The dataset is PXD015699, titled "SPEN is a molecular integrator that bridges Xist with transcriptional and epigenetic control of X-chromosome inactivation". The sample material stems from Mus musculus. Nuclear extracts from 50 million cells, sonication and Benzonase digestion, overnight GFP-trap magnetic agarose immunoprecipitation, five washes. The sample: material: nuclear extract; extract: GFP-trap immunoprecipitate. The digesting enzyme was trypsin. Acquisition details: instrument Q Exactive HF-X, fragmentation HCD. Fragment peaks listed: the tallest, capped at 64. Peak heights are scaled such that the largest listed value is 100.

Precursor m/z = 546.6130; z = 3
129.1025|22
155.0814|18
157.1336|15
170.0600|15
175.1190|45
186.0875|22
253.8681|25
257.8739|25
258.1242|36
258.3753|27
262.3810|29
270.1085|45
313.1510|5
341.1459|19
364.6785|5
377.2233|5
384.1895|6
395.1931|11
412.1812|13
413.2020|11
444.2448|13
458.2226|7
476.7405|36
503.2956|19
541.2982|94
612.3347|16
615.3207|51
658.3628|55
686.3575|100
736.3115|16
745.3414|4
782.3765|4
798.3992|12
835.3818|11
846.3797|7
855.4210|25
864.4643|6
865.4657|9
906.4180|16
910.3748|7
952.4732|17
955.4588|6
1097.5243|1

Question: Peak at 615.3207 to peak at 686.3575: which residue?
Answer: The separation is 71.0368, consistent with alanine (A) at residue mass 71.0371.

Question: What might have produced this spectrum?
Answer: RQSATAAPGDAAPPAEK
Estimated probability: 99%
Close rivals: nothing close

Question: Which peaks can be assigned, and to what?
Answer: 444.2448 (y4), 541.2982 (y5 +P), 612.3347 (y6 +A), 798.3992 (y8 +DA), 855.4210 (y9 +G), 952.4732 (y10 +P), 476.7405 (y10++), 615.3207 (b6), 686.3575 (b7 +A), 955.4588 (b10 +PGD), 1097.5243 (b12 +AA), 129.1025 (y1-H2O), 658.3628 (a7), 270.1085 (internal-PGD), 341.1459 (internal-APGD), 395.1931 (internal-PPAE), 412.1812 (internal-PGDAA)

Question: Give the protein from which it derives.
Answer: Serine/threonine-protein phosphatase 1 regulatory subunit 10 (Ppp1r10, Q80W00), residues 245 to 261.